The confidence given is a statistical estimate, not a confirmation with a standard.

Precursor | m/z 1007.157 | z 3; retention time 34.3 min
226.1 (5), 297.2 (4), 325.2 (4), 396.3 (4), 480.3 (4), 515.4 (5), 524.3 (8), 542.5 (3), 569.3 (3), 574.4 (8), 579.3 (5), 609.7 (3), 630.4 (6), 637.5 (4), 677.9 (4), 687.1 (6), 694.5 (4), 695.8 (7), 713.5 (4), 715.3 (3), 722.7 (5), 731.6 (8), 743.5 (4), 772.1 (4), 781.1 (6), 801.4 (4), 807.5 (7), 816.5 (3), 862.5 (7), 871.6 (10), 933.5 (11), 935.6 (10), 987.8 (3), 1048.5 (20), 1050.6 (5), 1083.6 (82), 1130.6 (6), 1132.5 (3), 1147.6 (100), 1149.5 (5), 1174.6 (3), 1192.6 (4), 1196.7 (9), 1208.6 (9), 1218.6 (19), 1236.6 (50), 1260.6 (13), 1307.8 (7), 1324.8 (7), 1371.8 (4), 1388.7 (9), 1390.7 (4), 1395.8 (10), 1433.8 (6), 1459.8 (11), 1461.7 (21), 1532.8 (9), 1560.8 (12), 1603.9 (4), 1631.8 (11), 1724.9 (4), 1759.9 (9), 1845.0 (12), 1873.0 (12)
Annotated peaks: 1147.6 y10, 1236.6 b12, 1461.7 b15, 1048.5 b10, 1218.6 b12-H2O, 1260.6 y11, 1873.0 b19, 1560.8 b16, 1631.8 b17, 933.5 b9, 1459.8 y13, 935.6 y8, 871.6 b18-H2O²⁺, 1759.9 b18, 1388.7 y12, 1208.6 a12, 1532.8 a16, 731.6 b15²⁺, 574.4 y10²⁺, 862.5 b8, 695.8 b14²⁺, 1130.6 y10-NH3, 781.1 b16²⁺, 1149.5 b11, 579.3 y5, 1050.6 y9, 480.3 y4, 694.5 y6, 1390.7 b14, 1371.8 y12-NH3, 1132.5 b11-NH3, 715.3 b7, 816.5 b17²⁺
First choice: ASEGDRVFADTSPGAVAQIPDQLDVTGM(ox)R
Reliability: secure
Other possibilities: nothing close
Theoretical neutral mass: 3018.4353 Da
Share of listed intensity explained: 63%
Measured neutral mass: 3018.449 Da

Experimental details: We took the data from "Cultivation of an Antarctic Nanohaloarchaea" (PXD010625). The sample: run type: fraction series; organism: Candidatus Nanohaloarchaeum antarcticus with Halorubrum lacusprofundi (enrichment co-culture); material: cells (whole cell protein extract); extract: SDS-PAGE gel slice, in-gel trypsin digest; fraction: gel slice 52-95 kDa. The digestion used trypsin. Tandem mass spectra were obtained on Orbitrap Fusion Lumos. Fragments were measured at unit resolution, so match them within 0.5 m/z.